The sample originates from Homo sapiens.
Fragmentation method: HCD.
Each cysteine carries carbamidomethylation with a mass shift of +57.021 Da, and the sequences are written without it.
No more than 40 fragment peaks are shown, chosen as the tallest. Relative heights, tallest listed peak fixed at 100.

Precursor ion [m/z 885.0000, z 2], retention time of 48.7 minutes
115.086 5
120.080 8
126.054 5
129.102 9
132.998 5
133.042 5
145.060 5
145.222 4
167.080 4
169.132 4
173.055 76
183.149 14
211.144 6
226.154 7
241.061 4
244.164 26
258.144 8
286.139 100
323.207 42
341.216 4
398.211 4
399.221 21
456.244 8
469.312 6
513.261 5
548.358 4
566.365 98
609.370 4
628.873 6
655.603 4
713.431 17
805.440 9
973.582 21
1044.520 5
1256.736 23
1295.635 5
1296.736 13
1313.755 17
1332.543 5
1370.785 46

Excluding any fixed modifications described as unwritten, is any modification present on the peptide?
Modified: yes (carbamylation on the N-terminus).

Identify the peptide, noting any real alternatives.
#1 (carb)-ELLGGPSVFLFPPKPK | 0.99

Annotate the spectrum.
- y2 +PK, 244.164
- y4 +PK, 469.312
- y5 +P, 566.365
- y6 +F, 713.431
- y8 +FL, 973.582
- y11 +PSV, 1256.736
- y11^2, 628.873
- y12 +G, 1313.755
- y13 +G, 1370.785
- b1 +(carb)-E, 173.055
- b2 +L, 286.139
- b3 +L, 399.221
- b4 +G, 456.244
- b5 +G, 513.261
- y1-H2O, 129.102
- y2-H2O, 226.154
- y12-NH3, 1296.736
- a1, 145.060
- a2, 258.144
- internal-PPK, 323.207
- internal-LLGG, 341.216
- F immonium, 120.080

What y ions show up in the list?
y2, y4, y5, y6, y8, y11, y12 and y13.

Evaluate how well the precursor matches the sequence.
The mass error is -3.9 ppm, as the calculated m/z is 885.0034.

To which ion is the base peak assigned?
At m/z 286.139: b2, corresponding to the first 2 residues (EL), charge 1+.